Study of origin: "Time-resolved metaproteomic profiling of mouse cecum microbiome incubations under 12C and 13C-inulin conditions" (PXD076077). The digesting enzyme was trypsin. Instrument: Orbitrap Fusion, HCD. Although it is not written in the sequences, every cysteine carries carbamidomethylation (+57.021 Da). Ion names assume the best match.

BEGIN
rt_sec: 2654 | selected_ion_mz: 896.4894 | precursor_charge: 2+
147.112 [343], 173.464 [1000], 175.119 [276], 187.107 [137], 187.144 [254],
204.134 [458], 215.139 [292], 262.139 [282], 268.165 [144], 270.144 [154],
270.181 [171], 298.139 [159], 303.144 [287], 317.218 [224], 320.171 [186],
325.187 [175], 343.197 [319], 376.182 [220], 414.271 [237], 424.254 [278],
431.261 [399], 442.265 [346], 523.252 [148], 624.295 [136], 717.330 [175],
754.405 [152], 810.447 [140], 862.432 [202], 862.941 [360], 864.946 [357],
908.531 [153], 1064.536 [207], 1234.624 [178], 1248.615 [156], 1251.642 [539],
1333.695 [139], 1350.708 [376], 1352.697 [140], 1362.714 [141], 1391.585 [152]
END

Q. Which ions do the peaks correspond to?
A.
y1	147.112
y2-NH3	187.107
TI-CO internal	187.144
y2	204.134
TI internal	215.139
b3-H2O	268.165
IGV internal	270.181
y3	317.218
b4-H2O	325.187
b4	343.197
a5	414.271
b5-H2O	424.254
y4	431.261
b5	442.265
y16++	810.447
y8	908.531
y12-NH3	1234.624
y12	1251.642
y13-NH3	1333.695
y13	1350.708

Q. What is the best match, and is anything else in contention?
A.
#1 ATIGVVGNGDHNLINLGK, 99%

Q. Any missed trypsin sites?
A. The peptide contains none.